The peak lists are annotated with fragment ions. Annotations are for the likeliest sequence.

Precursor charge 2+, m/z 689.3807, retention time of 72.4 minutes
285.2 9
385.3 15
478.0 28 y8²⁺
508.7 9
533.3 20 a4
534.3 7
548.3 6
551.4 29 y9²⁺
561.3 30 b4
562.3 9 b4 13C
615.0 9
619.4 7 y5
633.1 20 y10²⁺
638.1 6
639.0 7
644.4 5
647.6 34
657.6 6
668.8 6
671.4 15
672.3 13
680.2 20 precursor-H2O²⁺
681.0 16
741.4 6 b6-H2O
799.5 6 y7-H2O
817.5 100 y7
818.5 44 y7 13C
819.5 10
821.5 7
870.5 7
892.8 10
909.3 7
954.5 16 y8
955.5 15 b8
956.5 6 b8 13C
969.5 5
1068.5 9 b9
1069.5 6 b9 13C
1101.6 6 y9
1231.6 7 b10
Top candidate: IYFHPTPVLYK [99%]
PTMs: none; Theoretical neutral mass: 1376.7493 Da; Precursor error: -1.7 ppm; Measured neutral mass: 1376.747 Da; Order taken from the database: P5-T6, P7-V8

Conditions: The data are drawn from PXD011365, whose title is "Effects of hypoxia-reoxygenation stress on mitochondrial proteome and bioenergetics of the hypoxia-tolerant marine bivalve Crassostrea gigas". The sample comes from Magallana gigas. Conditions of this sample: material: gill mitochondria; extract: phosphoprotein-enriched mitochondrial proteins. The proteins underwent trypsin digestion. Fragment ions were generated by CID. The fragment scans are low resolution (about ±0.5 m/z).